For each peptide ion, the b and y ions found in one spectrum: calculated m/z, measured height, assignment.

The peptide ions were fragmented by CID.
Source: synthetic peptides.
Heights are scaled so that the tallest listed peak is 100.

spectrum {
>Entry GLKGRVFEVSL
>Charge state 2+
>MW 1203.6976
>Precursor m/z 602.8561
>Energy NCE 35
Peak,m/e,abundance,ion
1,219.134,10,y2
2,444.259,20,b8++
3,453.756,10,y8++
4,493.793,100,b9++
5,512.330,5,b5
6,517.803,30,y9++
7,537.309,90,b10++
8,574.345,25,y10++
9,594.313,65,y5
10,758.467,15,b7
11,887.510,25,b8
12,906.504,20,y8
13,986.578,30,b9
14,1034.599,5,y9
}

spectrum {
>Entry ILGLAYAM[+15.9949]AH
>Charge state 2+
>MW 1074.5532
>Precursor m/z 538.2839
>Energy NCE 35
Peak,m/e,abundance,ion
1,227.175,24,b2
2,284.197,18,b3
3,340.147,1,y6++
4,374.149,6,y3
5,396.689,1,y7++
6,397.281,22,b4
7,425.200,10,y8++
8,445.186,25,y4
9,468.318,25,b5
10,481.742,11,y9++
11,608.250,53,y5
12,631.381,14,b6
13,679.287,75,y6
14,702.419,7,b7
15,792.371,5,y7
16,849.392,100,y8
17,920.491,2,b9
18,962.476,3,y9
}

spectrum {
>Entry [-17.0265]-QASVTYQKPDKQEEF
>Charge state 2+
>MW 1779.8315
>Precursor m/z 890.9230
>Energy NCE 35
Peak,m/e,abundance,ion
1,270.108,11,b3
2,295.129,1,y2
3,369.177,23,b4
4,424.171,6,y3
5,470.225,85,b5
6,552.230,8,y4
7,574.783,5,y9++
8,615.312,74,b11++
9,633.288,16,b6
10,656.314,23,y10++
11,679.341,15,b12++
12,680.325,56,y5
13,706.838,54,y11++
14,743.862,29,b13++
15,761.346,13,b7
16,795.352,9,y6
17,799.888,24,y13++
18,808.384,100,b14++
19,835.407,5,y14++
20,986.494,5,b9
21,1020.500,70,y8
22,1101.521,58,b10
23,1148.558,16,y9
24,1229.616,39,b11
25,1311.622,29,y10
26,1357.675,11,b12
27,1412.669,15,y11
28,1486.717,4,b13
}

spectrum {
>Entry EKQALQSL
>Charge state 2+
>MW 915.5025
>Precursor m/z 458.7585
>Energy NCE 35
Peak,m/e,abundance,ion
1,132.102,5,y1
2,219.134,100,y2
3,258.145,3,b2
4,347.193,68,y3
5,349.695,2,b6++
6,386.203,4,b3
7,393.211,15,b7++
8,394.237,2,y7++
9,531.314,11,y5
10,570.325,17,b5
11,659.372,22,y6
12,698.383,27,b6
13,785.415,10,b7
14,787.467,1,y7
}

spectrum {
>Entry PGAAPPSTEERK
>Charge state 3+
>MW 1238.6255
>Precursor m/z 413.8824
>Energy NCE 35
Peak,m/e,abundance,ion
1,147.113,3,y1
2,152.111,3,y2++
3,155.081,11,b2
4,226.119,16,b3
5,281.153,5,y4++
6,297.156,19,b4
7,303.214,8,y2
8,331.677,21,y5++
9,375.193,12,y6++
10,394.208,66,b5
11,423.719,5,y7++
12,432.257,12,y3
13,472.246,74,y8++
14,491.261,2,b6
15,507.764,18,y9++
16,543.283,45,y10++
17,547.267,20,b11++
18,561.299,14,y4
19,571.794,100,y11++
20,578.293,4,b7
21,662.347,12,y5
22,679.341,2,b8
23,749.379,9,y6
24,846.432,4,y7
25,937.426,3,b10
26,943.484,2,y8
}

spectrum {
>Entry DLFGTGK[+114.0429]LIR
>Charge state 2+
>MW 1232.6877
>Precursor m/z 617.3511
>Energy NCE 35
Peak,m/e,abundance,ion
1,175.119,2,y1
2,229.118,12,b2
3,288.203,14,y2
4,376.187,9,b3
5,401.287,22,y3
6,429.761,7,y7++
7,433.208,7,b4
8,503.296,100,y8++
9,534.256,9,b5
10,559.838,28,y9++
11,591.277,3,b6
12,643.425,9,y4
13,700.446,48,y5
14,801.494,21,y6
15,833.415,7,b7
16,858.516,73,y7
17,946.499,7,b8
18,1005.584,16,y8
19,1059.583,13,b9
}

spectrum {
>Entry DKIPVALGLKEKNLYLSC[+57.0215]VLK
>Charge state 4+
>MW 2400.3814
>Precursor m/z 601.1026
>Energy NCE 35
Peak,m/e,abundance,ion
1,244.129,33,b2
2,357.213,89,b3
3,553.334,11,b5
4,555.652,33,y14+++
5,561.666,11,b15+++
6,582.853,33,b11++
7,606.328,44,y5
8,617.025,22,y16+++
9,624.372,33,b6
10,646.900,11,b12++
11,714.738,33,b19+++
12,719.412,100,y6
13,747.921,11,y12++
14,794.477,11,b8
15,804.463,11,y13++
16,832.974,89,y14++
17,882.475,67,y7
18,889.516,33,y15++
19,925.034,89,y16++
20,974.569,22,y17++
}

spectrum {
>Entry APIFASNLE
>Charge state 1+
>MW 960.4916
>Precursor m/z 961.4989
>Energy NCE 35
Peak,m/e,abundance,ion
1,282.181,1,b3
2,375.187,2,y3
3,429.250,25,b4
4,462.219,2,y4
5,500.287,24,b5
6,533.257,20,y5
7,587.319,17,b6
8,680.325,27,y6
9,701.362,33,b7
10,793.409,3,y7
11,814.446,100,b8
12,890.462,3,y8
}

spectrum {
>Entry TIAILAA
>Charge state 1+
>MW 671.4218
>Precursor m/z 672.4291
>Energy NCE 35
Peak,m/e,abundance,ion
1,286.176,4,b3
2,387.260,2,y4
3,399.260,23,b4
4,458.297,3,y5
5,512.344,63,b5
6,583.381,100,b6
}

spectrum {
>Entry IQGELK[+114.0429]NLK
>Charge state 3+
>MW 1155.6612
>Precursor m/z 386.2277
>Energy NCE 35
Peak,m/e,abundance,ion
1,130.602,3,y2++
2,147.113,9,y1
3,187.624,2,y3++
4,242.150,21,b2
5,260.197,4,y2
6,299.171,1,b3
7,308.692,8,y4++
8,365.235,21,y5++
9,374.240,29,y3
10,392.222,1,b6++
11,428.214,8,b4
12,429.756,8,y6++
13,449.243,5,b7++
14,458.267,100,y7++
15,505.785,4,b8++
16,522.296,65,y8++
17,541.298,4,b5
18,616.378,6,y4
19,729.462,3,y5
}

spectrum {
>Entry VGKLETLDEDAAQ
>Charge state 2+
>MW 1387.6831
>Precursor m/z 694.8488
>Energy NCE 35
Peak,m/e,abundance,ion
1,218.114,8,y2
2,285.192,3,b3
3,289.151,3,y3
4,398.276,5,b4
5,404.178,5,y4
6,428.742,1,b8++
7,527.319,37,b5
8,533.220,12,y5
9,550.777,2,b10++
10,586.296,6,b11++
11,616.804,3,y11++
12,621.814,20,b12++
13,628.366,14,b6
14,645.315,6,y12++
15,648.247,26,y6
16,741.451,54,b7
17,761.331,11,y7
18,856.477,28,b8
19,862.379,28,y8
20,985.520,17,b9
21,991.421,5,y9
22,1100.547,18,b10
23,1104.505,5,y10
24,1171.584,39,b11
25,1242.621,100,b12
}

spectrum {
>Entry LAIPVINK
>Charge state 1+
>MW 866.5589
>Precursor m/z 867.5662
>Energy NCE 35
Peak,m/e,abundance,ion
1,261.156,3,y2
2,298.213,1,b3
3,374.240,12,y3
4,395.265,3,b4
5,473.308,1,y4
6,494.334,24,b5
7,570.361,100,y5
8,607.418,11,b6
9,683.445,13,y6
10,721.461,4,b7
11,754.482,1,y7
}